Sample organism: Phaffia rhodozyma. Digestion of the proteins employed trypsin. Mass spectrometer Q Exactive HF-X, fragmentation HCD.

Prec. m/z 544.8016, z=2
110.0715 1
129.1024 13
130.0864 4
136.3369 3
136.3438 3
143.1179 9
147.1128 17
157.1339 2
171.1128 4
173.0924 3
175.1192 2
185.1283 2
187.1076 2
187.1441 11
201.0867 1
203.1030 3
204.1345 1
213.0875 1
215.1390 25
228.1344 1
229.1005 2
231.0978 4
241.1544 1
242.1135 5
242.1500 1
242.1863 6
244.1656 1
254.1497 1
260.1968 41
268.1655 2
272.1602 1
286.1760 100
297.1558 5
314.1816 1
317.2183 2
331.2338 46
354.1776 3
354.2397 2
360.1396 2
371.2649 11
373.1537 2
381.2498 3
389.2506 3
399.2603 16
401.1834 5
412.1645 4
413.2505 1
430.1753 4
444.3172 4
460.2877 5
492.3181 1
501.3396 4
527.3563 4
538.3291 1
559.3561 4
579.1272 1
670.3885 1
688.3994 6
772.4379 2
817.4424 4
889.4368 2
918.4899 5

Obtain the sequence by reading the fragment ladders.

Converting the precursor at m/z 544.8016 (2+) to neutral mass gives 1087.589 Da.

y series, read from the C-terminus, starting from water plus a proton (19.018):
y1 147.1128: +128.0950 = K
y(n) 389.2506: +242.1378 = maybe E + L/I, or K + N; order not shown
y(n) 460.2877: +71.0371 = A
y(n) 559.3561: +99.0684 = V
y(n) 688.3994: +129.0433 = E
y(n) 817.4424: +129.0430 = E
y(n) 918.4899: +101.0475 = T
Spacing between the final y ion and MH+: 170.11 = maybe A + V, or G + L/I; order not shown

b series (read from the N-terminus; start 1.007, a proton):
b2 171.1128: +170.1055 = maybe A + V, or G + L/I; order not shown
b3 272.1602: +101.0474 = T

Putting the steps together: [170.1055 Da]TEEVA[242.1378 Da]K. This is not a full sequence.

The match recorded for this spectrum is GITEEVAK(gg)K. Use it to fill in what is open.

170.1055 = GI (calculated 170.106)
242.1378 = K(gg) (calculated 242.138)
The whole peptide comes to 1087.587 Da, against 1087.589 measured.

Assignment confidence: 0.99
Marked peaks:
- y1 +K, 147.11
- y2 +K(gg), 389.25
- y3 +A, 460.29
- y4 +V, 559.36
- y5 +E, 688.40
- y6 +E, 817.44
- y7 +T, 918.49
- b2 +GI, 171.11
- b3 +T, 272.16
- y1-H2O, 129.10
- y1-NH3, 130.09
- y5-H2O, 670.39
- b3-H2O, 254.15
- a2, 143.12
- a3, 244.17